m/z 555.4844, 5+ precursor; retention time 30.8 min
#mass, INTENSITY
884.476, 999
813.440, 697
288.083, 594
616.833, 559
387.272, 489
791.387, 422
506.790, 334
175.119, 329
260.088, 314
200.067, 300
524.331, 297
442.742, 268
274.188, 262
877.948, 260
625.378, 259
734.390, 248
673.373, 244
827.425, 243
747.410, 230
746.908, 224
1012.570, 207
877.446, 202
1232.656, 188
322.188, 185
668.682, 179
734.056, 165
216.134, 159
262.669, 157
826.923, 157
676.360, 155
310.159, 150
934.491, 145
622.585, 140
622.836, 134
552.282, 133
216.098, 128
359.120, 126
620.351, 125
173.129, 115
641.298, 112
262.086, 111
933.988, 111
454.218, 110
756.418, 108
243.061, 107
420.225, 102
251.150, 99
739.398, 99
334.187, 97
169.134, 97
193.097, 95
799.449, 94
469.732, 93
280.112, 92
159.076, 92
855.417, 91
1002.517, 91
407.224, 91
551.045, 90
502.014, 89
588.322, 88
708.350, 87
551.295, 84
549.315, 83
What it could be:
- [Carbamidomethyl]-DDASKPVHLTC[Carbamidomethyl]FIGYKAGMTHIVR | 75%
- another sequence or form | 25%
Annotated peaks: internal AS 159.076, y1+ 175.119, internal SK 216.134, internal HL 251.150, a2+ 260.088, internal TC[Carbamidomethyl] 262.086, y4++ 262.669, y2+ 274.188, b2+ 288.083, internal PVH 334.187, b3+ 359.120, y3+ 387.272, y7++ 407.224, internal GYKA 420.225, y8++ 442.742, b8++ 454.218, y9++ 506.790, y4+ 524.331, b10-H2O++ 552.282, y10++ 588.322, y11++ 616.833, y5+ 625.378, b11++ 641.298, y17+++ 668.682, y12++ 673.373, internal PVHLTC[Carbamidomethyl] 708.350, y19+++ 734.056, y19+++ isotope 734.390, y6-NH3+ 739.398, y13++ 746.908, y13++ isotope 747.410, y6+ 756.418, y7+ 813.440, y14++ 826.923, y14++ isotope 827.425, y15++ 877.446, y15++ isotope 877.948, y8+ 884.476, y16++ 933.988, y16++ isotope 934.491, y17++ 1002.517, y9+ 1012.570, y11+ 1232.656

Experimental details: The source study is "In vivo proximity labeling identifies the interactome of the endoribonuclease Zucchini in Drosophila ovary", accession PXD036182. The sample under study is from Drosophila melanogaster. TurboID proximity labeling in Drosophila ovaries was used to map the proximal proteome of the piRNA biogenesis endoribonuclease Zucchini (Zuc). Biotinylated peptides from ovaries expressing Zuc-TurboID were compared with a control TurboID construct, here a nuclear export signal (NES) TurboID. The digesting enzyme was trypsin. Peptides were fragmented with HCD and the spectra were recorded on Orbitrap Eclipse.